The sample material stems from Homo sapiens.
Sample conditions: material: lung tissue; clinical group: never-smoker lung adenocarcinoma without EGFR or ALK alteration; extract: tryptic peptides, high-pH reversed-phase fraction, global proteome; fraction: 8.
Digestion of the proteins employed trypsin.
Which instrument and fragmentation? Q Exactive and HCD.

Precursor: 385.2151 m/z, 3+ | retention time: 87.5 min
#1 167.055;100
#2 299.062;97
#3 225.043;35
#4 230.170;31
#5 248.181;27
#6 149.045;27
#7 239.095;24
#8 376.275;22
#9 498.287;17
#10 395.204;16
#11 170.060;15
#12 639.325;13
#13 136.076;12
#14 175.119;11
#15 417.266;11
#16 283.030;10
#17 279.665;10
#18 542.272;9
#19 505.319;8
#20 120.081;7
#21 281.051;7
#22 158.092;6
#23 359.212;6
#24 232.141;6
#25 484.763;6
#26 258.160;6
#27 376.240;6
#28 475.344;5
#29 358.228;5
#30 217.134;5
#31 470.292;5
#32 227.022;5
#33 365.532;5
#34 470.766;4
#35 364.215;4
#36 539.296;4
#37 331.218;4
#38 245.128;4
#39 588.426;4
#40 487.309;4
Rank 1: [TMT6plex]-ERPFYGR 99%
Modified residues: a TMT 6/10/11-plex tag on the N-terminus; Error: -0.7 ppm; Bonds covered: 6 of 6; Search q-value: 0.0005; Organism: Homo sapiens; Stretches of unproven order: none
Peak identities:
* 120.081 = Imm-F
* 136.076 = Imm-Y
* 158.092 = y1-NH3
* 175.119 = y1
* 230.170 = whole tag
* 232.141 = y2
* 258.160 = b2^2+
* 331.218 = a1
* 359.212 = b1
* 395.204 = y3
* 498.287 = b2-NH3
* 542.272 = y4
* 639.325 = y5